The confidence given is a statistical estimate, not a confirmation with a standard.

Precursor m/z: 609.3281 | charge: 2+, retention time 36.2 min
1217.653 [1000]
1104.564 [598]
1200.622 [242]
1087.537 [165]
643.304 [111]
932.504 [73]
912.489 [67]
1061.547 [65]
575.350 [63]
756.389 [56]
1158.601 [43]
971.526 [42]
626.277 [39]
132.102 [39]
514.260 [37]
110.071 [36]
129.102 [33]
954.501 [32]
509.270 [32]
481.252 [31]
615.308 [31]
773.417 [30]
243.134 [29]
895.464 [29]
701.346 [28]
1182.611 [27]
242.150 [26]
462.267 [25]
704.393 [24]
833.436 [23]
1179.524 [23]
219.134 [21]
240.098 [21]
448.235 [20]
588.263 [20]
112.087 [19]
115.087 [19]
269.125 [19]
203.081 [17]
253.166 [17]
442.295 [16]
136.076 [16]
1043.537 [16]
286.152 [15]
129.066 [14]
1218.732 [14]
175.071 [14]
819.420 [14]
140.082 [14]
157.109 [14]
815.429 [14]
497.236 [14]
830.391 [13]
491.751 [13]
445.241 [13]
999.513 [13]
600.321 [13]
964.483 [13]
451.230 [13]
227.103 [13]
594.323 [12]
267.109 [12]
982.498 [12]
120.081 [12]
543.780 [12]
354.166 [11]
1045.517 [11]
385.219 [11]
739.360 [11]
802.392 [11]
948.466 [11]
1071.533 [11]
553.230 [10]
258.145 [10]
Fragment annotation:
132.102 → y1+
219.134 → y2+
462.267 → y4+
575.350 → y5+
704.393 → y6+
833.436 → y7+
932.504 → y8+
1061.547 → y9+
286.152 → b2+
385.219 → b3+
514.260 → b4+
643.304 → b5+
756.389 → b6+
912.489 → b7+
999.513 → b8+
543.780 → b9++
445.241 → y4-NH3+
815.429 → y7-H2O+
1043.537 → y9-H2O+
269.125 → b2-NH3+
497.236 → b4-NH3+
626.277 → b5-NH3+
739.360 → b6-NH3+
895.464 → b7-NH3+
448.235 → b7-NH3++
982.498 → b8-NH3+
491.751 → b8-NH3++
615.308 → a5+
971.526 → a8+
600.321 → precursor-H2O++
1217.653 → precursor+
112.087 → R-NH3 immonium
Candidates: {"REVEELRSSL": 0.99}
Chemical formula: C50H88N16O19
Theoretical neutral mass: 1216.6412 Da
Precursor mass error: +0.4 ppm
Explained intensity: 53%
Source protein: Regulator of microtubule dynamics protein 3 (RMDN3, Q96TC7)
Protein positions: 106-115
Protein's organism: Homo sapiens
Measured neutral mass: 1216.642 Da
Residues the ladder does not order: none

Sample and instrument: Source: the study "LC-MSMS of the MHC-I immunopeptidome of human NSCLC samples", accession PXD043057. Species sampled: Homo sapiens. Sample conditions: material: lung tumor tissue; clinical group: non-small cell lung carcinoma; extract: MHC class I immunoprecipitation (W6/32), eluted peptides. The samples were not digested with a protease. Instrument = orbitrap.